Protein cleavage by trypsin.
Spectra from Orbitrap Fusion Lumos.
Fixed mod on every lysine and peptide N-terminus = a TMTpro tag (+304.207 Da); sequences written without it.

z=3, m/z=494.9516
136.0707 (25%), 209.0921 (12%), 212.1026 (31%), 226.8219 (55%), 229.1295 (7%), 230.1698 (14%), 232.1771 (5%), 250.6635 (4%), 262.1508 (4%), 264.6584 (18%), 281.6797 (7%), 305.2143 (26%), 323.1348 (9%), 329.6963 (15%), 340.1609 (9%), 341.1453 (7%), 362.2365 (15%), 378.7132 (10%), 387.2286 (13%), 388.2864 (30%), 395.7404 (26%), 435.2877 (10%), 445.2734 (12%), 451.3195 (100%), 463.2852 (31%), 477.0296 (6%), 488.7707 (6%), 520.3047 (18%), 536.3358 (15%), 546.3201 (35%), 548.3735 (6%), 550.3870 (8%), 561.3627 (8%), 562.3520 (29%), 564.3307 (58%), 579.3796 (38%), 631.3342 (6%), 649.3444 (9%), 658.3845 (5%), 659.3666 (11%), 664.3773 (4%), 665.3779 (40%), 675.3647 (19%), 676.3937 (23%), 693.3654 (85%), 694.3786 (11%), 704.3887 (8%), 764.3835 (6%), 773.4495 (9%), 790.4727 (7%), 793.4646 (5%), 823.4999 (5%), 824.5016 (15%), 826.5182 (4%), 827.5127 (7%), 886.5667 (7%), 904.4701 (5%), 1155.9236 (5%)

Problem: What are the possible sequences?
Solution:
- GTTEPNQK [confident]

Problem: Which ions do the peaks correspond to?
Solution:
- PN internal, 212.1026
- y2-NH3²⁺, 281.6797
- tag ion, 305.2143
- EPN-H2O internal, 323.1348
- PNQ internal, 340.1609
- EPN internal, 341.1453
- b1, 362.2365
- y4-NH3²⁺, 387.2286
- y4²⁺, 395.7404
- a2, 435.2877
- b2-H2O, 445.2734
- y1, 451.3195
- b2, 463.2852
- a3, 536.3358
- b3-H2O, 546.3201
- y2-NH3, 562.3520
- b3, 564.3307
- y2, 579.3796
- b4-H2O, 675.3647
- y3-NH3, 676.3937
- y4-NH3, 773.4495
- y4, 790.4727
- b6, 904.4701

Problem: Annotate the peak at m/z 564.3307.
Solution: mz=564.3307; ion=b3; description=the first 3 residues (GTT), charge 1+

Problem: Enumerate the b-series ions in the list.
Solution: b1, b2, b3 and b6.

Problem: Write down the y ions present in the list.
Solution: y1, y2 and y4.